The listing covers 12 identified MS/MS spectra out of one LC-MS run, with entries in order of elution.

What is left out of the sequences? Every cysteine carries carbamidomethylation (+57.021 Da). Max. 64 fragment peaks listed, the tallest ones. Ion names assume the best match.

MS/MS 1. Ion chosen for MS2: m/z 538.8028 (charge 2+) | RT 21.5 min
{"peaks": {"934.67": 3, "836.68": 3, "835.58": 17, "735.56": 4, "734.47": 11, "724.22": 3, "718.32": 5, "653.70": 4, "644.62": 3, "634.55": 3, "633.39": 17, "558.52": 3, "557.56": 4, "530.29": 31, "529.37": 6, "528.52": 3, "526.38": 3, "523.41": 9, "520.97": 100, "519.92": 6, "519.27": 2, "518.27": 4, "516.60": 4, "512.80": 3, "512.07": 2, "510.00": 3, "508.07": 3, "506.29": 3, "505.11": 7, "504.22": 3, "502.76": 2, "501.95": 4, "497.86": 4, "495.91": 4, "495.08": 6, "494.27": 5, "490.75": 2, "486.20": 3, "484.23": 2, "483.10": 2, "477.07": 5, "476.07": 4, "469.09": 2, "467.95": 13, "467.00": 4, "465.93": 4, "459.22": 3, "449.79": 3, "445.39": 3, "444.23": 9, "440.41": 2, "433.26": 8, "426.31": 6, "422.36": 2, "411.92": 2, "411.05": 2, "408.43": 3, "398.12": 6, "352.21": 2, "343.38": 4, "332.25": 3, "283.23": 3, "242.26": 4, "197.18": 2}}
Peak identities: 332.25 -> y3 +NAK | 433.26 -> y4 +T | 633.39 -> y6 +IS | 734.47 -> y7 +T | 835.58 -> y8 +T | 934.67 -> y9 +V | 467.95 -> y9++ | 242.26 -> b3 +AAV | 343.38 -> b4 +T | 444.23 -> b5 +T | 426.31 -> b5-H2O | 530.29 -> parent-H2O++ | 445.39 -> b5 13C | 634.55 -> y6 13C | 735.56 -> y7 13C | 836.68 -> y8 13C
Ranked matches:
1. AAVTTISTNAK | 0.99
Theoretical neutral mass: 1075.5873 Da | Matched intensity: 35% | Bond coverage: 6 of 10 | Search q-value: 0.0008 | Stretches of unproven order: I6-S7, N9-K11

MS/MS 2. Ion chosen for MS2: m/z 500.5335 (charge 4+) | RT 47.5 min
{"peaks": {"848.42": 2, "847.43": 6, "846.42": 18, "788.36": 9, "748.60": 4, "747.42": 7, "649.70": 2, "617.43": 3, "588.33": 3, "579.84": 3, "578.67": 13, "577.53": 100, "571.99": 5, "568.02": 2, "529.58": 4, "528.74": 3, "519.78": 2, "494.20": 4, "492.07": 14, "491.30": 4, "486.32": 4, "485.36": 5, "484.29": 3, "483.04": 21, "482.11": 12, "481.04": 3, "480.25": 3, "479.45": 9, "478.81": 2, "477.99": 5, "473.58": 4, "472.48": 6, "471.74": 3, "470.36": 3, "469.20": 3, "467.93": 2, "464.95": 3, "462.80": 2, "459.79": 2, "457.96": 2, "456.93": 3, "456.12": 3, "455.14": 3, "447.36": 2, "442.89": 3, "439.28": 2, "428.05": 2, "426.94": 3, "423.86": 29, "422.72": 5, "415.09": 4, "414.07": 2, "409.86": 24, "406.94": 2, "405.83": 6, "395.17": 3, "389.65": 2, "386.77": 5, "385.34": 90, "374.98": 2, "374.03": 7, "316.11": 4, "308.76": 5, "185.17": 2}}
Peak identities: 479.45 -> y8++ | 577.53 -> y10++ +PV | 385.34 -> y10+++ | 747.42 -> b6 | 846.42 -> b7 +V | 423.86 -> b7++ | 748.60 -> b6 13C | 847.43 -> b7 13C
Ranked matches:
1. YVRVNDVPVLVEPSTRR | 0.99
Theoretical neutral mass: 1998.1011 Da | Matched intensity: 50% | Bond coverage: 3 of 16 | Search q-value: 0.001 | Stretches of unproven order: Y1-D6, P8-V9, L10-R17

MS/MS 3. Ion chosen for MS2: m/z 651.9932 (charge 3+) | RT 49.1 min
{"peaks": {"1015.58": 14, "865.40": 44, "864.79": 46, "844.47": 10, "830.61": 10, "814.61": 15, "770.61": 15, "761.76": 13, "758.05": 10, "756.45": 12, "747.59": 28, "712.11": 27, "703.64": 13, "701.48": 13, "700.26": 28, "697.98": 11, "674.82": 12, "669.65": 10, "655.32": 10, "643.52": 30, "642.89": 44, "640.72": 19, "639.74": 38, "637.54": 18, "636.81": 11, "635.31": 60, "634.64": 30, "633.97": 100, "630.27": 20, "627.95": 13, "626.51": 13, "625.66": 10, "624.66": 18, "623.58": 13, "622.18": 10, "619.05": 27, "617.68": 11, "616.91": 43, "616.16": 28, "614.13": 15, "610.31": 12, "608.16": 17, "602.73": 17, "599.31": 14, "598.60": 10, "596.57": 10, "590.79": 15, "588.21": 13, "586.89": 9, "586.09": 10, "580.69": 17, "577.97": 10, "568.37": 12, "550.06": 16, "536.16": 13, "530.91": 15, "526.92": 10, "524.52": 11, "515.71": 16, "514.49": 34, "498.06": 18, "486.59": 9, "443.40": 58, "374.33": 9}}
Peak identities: 443.40 -> y4 | 514.49 -> y5 +A | 700.26 -> y6 +W | 770.61 -> y14++ | 864.79 -> y16++ +TS | 627.95 -> b12++ | 756.45 -> b7 or b14++
Ranked matches:
1. ILTSGFHNEGPTWAPNGR | 0.90
Theoretical neutral mass: 1952.9493 Da | Matched intensity: 16% | Bond coverage: 5 of 17 | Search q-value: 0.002 | Stretches of unproven order: T3-S4, G5-T12, P15-R18

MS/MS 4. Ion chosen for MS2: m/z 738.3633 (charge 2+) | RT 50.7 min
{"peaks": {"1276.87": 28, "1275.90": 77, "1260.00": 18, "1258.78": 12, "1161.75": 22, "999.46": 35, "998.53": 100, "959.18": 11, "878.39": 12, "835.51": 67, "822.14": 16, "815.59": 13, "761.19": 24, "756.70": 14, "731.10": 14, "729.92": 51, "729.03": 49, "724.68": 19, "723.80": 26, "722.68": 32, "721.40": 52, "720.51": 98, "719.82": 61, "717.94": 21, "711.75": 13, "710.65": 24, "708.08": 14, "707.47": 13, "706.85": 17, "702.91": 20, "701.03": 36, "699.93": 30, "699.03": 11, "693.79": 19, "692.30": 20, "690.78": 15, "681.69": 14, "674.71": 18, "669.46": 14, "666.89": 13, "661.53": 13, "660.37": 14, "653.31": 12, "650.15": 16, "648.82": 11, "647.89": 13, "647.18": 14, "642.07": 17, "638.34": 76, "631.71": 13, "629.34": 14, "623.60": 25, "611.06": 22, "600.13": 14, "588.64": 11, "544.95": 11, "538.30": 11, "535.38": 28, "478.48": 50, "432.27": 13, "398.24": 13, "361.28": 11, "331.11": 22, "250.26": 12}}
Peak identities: 331.11 -> y3 +IAK | 535.38 -> y5 +GF | 720.51 -> y7 +GQ | 835.51 -> y8 +D | 1161.75 -> y10 +YY | 1275.90 -> y11 +N | 638.34 -> y11++ | 1258.78 -> b11 | 478.48 -> y4 or b4 | 998.53 -> y9 or b9 | 729.03 -> parent-H2O++ | 721.40 -> y7 13C | 1276.87 -> y11 13C
Ranked matches:
1. TVNYYDGQGFIAK | 0.99
Theoretical neutral mass: 1474.7092 Da | Matched intensity: 42% | Bond coverage: 7 of 12 | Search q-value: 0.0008 | Stretches of unproven order: T1-V2, G7-Q8, G9-F10, A12-K13

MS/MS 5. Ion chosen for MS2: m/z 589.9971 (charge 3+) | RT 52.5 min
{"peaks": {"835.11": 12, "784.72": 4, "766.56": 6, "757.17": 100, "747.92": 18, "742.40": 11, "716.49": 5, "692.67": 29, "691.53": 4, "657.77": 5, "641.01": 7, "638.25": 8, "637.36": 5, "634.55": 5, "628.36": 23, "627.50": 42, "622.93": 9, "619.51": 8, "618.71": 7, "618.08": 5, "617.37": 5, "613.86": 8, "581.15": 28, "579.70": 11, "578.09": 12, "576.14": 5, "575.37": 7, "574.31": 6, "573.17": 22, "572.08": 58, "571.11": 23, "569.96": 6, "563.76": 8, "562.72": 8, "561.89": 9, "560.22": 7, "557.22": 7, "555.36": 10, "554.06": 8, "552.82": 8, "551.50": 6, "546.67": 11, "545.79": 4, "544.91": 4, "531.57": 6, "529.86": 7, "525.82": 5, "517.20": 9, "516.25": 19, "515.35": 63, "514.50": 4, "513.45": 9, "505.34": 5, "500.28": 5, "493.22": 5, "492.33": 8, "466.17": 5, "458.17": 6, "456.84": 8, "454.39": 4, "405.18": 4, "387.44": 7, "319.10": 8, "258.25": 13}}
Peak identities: 515.35 -> y5 | 258.25 -> y5++ | 742.40 -> y7 +NI | 557.22 -> y11++ | 571.11 -> b11++ | 627.50 -> b12++ +I | 747.92 -> b15++ +GAL | 637.36 -> b6-H2O | 638.25 -> b6-NH3 | 561.89 -> b11-H2O++ | 516.25 -> y5 13C
Ranked matches:
1. KLLDQGQAGDNIGALVR | 0.99
Theoretical neutral mass: 1766.9639 Da | Matched intensity: 27% | Bond coverage: 5 of 16 | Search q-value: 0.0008 | Stretches of unproven order: K1-G6, Q7-D10, G13-L15, V16-R17

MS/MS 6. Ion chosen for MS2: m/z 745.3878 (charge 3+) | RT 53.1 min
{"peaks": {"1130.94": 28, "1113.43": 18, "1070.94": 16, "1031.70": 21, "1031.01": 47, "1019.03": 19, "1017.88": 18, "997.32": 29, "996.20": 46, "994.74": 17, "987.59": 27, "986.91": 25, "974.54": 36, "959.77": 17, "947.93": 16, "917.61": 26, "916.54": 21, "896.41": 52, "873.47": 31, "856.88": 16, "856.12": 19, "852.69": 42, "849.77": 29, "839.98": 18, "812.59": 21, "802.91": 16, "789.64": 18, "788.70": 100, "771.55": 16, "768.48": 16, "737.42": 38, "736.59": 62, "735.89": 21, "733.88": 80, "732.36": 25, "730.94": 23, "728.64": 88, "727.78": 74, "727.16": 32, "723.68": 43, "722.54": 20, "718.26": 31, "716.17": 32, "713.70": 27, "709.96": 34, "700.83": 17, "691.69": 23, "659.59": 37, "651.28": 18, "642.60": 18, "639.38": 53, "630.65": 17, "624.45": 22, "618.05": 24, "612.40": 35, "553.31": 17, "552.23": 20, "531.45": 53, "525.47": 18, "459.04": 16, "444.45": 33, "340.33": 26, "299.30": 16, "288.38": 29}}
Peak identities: 288.38 -> y2 +IR | 444.45 -> y4 +GV | 531.45 -> y5 +S | 659.59 -> y6 +Q | 916.54 -> y8 +QE | 459.04 -> y8++ | 691.69 -> y12++ | 340.33 -> b3 +III | 525.47 -> b6 +GGA | 624.45 -> b7 +V | 852.69 -> b16++ | 896.41 -> b17++ +S | 1031.01 -> b20++ +GVI | 771.55 -> y7-NH3 | 788.70 -> b15++ or y7
Ranked matches:
1. IIIGGAVNDNYSTQEQSGVIR | 0.99
Theoretical neutral mass: 2233.1339 Da | Matched intensity: 28% | Bond coverage: 10 of 20 | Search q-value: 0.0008 | Stretches of unproven order: G4-A6, N8-D9, N10-T13, Q14-E15, G18-V19

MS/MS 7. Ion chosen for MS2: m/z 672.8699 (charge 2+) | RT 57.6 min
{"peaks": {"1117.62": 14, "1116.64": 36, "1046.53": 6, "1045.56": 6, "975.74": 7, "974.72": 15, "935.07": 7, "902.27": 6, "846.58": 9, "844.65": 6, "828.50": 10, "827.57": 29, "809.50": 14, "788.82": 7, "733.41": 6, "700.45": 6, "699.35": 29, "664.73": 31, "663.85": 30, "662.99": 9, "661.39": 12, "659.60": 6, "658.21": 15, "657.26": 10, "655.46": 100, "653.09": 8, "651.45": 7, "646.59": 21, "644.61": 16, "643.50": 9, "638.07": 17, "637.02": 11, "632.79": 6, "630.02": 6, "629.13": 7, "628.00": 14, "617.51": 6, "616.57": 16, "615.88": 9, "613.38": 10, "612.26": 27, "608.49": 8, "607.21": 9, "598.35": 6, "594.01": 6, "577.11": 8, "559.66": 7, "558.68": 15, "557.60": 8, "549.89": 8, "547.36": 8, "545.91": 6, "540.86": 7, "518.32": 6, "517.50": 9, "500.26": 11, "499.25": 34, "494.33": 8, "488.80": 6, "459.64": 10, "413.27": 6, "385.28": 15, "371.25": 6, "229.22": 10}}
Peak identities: 229.22 -> y2 +PL | 385.28 -> y3 +R | 499.25 -> y4 +N | 612.26 -> y5 +I | 699.35 -> y6 +S | 827.57 -> y7 +Q | 974.72 -> y8 +F | 1045.56 -> y9 +A | 616.57 -> y11++ +GE | 371.25 -> b4 | 646.59 -> b6 +FQ | 733.41 -> b7 +S | 846.58 -> b8 +I | 1116.64 -> b10 +NR | 809.50 -> y7-H2O | 663.85 -> parent-H2O++ | 664.73 -> parent-NH3++ | 613.38 -> y5 13C | 700.45 -> y6 13C | 975.74 -> y8 13C | 1117.62 -> b10 13C
Ranked matches:
1. LGEAFQSINRPL | 0.99
Theoretical neutral mass: 1343.7197 Da | Matched intensity: 45% | Bond coverage: 9 of 11 | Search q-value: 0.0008 | Stretches of unproven order: G2-E3, P11-L12

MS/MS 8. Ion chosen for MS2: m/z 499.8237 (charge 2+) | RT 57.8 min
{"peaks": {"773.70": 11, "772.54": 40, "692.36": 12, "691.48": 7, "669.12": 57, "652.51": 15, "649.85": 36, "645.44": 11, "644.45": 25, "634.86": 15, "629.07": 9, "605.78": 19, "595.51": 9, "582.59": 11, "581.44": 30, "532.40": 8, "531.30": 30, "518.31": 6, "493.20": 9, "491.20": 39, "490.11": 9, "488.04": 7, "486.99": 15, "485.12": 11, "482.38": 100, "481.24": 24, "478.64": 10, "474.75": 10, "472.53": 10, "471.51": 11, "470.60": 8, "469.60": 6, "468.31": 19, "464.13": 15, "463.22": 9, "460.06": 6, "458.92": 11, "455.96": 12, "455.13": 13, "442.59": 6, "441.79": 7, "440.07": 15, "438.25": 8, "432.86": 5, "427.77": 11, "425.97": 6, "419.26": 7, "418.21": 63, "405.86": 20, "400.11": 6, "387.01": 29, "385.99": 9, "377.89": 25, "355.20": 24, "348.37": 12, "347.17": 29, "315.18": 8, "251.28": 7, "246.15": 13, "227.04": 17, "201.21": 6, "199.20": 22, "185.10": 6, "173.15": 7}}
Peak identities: 246.15 -> y2 +AR | 347.17 -> y3 +T | 418.21 -> y4 +A | 531.30 -> y5 +L | 644.45 -> y6 +L | 772.54 -> y7 +Q | 227.04 -> b2 +IL | 355.20 -> b3 +Q | 468.31 -> b4 +L | 581.44 -> b5 +L | 652.51 -> b6 +A | 199.20 -> a2 | 491.20 -> parent-H2O++ | 419.26 -> y4 13C | 532.40 -> y5 13C | 582.59 -> b5 13C | 645.44 -> y6 13C | 773.70 -> y7 13C
Ranked matches:
1. ILQLLATAR | 0.99
Theoretical neutral mass: 997.6284 Da | Matched intensity: 39% | Bond coverage: 6 of 8 | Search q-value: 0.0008 | Stretches of unproven order: A8-R9

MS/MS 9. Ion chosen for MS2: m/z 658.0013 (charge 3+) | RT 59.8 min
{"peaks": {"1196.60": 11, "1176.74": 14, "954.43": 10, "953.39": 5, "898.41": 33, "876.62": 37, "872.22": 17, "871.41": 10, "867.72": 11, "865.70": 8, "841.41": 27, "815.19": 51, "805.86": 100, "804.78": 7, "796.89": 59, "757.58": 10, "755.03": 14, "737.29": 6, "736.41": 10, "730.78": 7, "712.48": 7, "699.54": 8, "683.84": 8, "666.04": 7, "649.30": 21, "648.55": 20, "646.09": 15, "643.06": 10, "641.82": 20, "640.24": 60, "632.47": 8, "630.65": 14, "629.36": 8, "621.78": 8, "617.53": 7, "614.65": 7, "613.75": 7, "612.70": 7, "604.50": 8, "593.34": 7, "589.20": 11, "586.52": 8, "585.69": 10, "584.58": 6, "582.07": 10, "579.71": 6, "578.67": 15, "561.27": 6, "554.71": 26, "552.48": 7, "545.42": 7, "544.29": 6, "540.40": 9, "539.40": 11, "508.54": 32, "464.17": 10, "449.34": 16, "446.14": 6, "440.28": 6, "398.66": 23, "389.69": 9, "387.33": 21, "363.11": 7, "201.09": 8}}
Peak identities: 552.48 -> y4 | 699.54 -> y5 +F | 398.66 -> y6++ +P | 449.34 -> y7++ +T | 554.71 -> y9++ +PL | 755.03 -> y13++ | 805.86 -> y14++ +T | 841.41 -> y15++ +A | 876.62 -> y16++ +A | 363.11 -> b4 | 464.17 -> b5 +T | 1176.74 -> b12 | 589.20 -> b12++ | 545.42 -> y9-H2O++ | 446.14 -> b5-H2O
Ranked matches:
1. GYAATDASKPLTPFTFER | 0.99
Theoretical neutral mass: 1970.9738 Da | Matched intensity: 32% | Bond coverage: 9 of 17 | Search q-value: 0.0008 | Stretches of unproven order: G1-Y2, D6-K9, P10-L11, T15-R18

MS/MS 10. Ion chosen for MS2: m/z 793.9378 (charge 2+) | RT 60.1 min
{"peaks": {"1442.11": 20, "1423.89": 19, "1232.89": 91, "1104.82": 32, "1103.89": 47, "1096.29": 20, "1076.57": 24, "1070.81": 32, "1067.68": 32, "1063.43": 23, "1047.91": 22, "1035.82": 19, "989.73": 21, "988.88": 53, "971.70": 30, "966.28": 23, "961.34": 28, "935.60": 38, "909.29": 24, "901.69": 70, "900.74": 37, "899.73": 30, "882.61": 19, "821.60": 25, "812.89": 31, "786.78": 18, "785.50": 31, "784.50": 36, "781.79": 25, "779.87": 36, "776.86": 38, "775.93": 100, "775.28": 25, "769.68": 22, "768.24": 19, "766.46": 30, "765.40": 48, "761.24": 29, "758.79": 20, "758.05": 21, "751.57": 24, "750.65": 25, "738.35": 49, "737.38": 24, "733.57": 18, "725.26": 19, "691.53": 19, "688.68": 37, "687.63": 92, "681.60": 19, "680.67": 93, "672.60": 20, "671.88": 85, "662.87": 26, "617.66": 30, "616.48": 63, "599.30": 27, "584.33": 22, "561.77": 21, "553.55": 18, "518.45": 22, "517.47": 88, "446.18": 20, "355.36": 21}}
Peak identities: 517.47 -> y5 | 616.48 -> y6 +V | 687.63 -> y7 +A | 901.69 -> y9 +TL | 988.88 -> y10 +S | 1103.89 -> y11 +D | 1232.89 -> y12 +E | 355.36 -> b3 +ILQ | 599.30 -> b5 +ED | 900.74 -> b8 +STL | 971.70 -> b9 +A | 1070.81 -> b10 +V | 769.68 -> b7-H2O | 882.61 -> b8-H2O | 1423.89 -> b14-NH3 | 518.45 -> y5 13C | 617.66 -> y6 13C | 688.68 -> y7 13C | 989.73 -> y10 13C | 1104.82 -> y11 13C
Ranked matches:
1. ILQEDSTLAVADLAK | 0.99
Theoretical neutral mass: 1585.8563 Da | Matched intensity: 39% | Bond coverage: 7 of 14 | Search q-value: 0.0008 | Stretches of unproven order: I1-Q3, T7-L8, A11-K15

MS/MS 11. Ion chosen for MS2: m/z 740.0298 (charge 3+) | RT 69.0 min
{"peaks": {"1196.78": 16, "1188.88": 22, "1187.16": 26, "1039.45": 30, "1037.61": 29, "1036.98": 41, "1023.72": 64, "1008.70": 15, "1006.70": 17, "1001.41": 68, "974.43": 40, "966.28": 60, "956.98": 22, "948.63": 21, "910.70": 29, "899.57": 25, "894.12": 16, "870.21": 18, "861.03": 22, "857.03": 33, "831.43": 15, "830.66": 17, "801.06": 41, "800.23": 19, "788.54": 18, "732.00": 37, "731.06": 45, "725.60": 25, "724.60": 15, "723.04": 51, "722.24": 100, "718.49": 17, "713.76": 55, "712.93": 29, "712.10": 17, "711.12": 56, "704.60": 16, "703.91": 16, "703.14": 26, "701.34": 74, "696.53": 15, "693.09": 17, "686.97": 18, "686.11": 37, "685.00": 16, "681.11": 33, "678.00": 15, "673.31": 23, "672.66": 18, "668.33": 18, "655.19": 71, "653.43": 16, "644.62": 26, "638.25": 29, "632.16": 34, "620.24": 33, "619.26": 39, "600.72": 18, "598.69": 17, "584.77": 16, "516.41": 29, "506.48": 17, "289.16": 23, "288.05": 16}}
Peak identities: 289.16 -> y3 +AAK | 516.41 -> y5 +NI | 644.62 -> y6 +Q | 701.34 -> y7 +G | 830.66 -> y8 +E | 598.69 -> y11++ +YSD | 655.19 -> y12++ +L | 857.03 -> y15++ +LQY | 974.43 -> y17++ +AY | 506.48 -> b5 | 619.26 -> b6 +L | 910.70 -> b8 +QY | 1023.72 -> b9 +L | 1001.41 -> b18++ | 1036.98 -> b19++ +A | 686.11 -> b12-H2O++
Ranked matches:
1. AAEAYLQYLYSDEGQNIAAK | 0.99
Theoretical neutral mass: 2217.0590 Da | Matched intensity: 33% | Bond coverage: 12 of 19 | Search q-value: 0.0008 | Stretches of unproven order: A1-E3, A4-Y5, Q7-Y8, Y10-D12, N16-I17

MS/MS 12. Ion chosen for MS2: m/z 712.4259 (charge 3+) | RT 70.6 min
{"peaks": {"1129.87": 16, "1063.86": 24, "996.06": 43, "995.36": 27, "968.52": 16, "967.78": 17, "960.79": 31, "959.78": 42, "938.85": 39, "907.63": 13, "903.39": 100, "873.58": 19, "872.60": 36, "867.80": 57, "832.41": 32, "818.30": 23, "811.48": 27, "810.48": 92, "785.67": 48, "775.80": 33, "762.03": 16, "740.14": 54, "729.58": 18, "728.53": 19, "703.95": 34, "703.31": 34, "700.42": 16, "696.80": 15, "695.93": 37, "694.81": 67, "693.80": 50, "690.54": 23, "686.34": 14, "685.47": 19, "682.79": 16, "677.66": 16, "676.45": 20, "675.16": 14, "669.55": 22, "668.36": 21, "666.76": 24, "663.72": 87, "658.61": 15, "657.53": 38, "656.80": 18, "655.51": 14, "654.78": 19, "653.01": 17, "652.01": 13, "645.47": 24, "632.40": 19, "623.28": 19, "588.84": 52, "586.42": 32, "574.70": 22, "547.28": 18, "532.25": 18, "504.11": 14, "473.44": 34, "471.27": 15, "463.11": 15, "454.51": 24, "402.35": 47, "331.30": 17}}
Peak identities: 331.30 -> y3 +AIK | 402.35 -> y4 +A | 473.44 -> y5 +A | 586.42 -> y6 +L | 657.53 -> y7 +A | 728.53 -> y8 +A | 785.67 -> y9 +G | 872.60 -> y10 +S | 959.78 -> y11 +S | 1129.87 -> y13 +GI | 663.72 -> y15++ +PV | 675.16 -> y22+++ | 810.48 -> b8 | 907.63 -> b9 +P | 454.51 -> b9++ | 504.11 -> b10++ +V | 588.84 -> b12++ +GI | 632.40 -> b13++ +S | 740.14 -> b16++ +SGA | 775.80 -> b17++ +A | 832.41 -> b18++ +L | 867.80 -> b19++ +A | 903.39 -> b20++ +A | 938.85 -> b21++ +A | 995.36 -> b22++ +I | 658.61 -> y7 13C | 811.48 -> b8 13C | 873.58 -> y10 13C | 960.79 -> y11 13C
Ranked matches:
1. LAARLEGVPVGISSGAALAAAIK | 0.99
Theoretical neutral mass: 2134.2474 Da | Matched intensity: 57% | Bond coverage: 15 of 22 | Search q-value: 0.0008 | Stretches of unproven order: A2-V8, G11-I12

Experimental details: Cleaved with trypsin. Acquisition was done on LTQ Orbitrap Elite. MS2 resolution: low (0.5 m/z tolerance).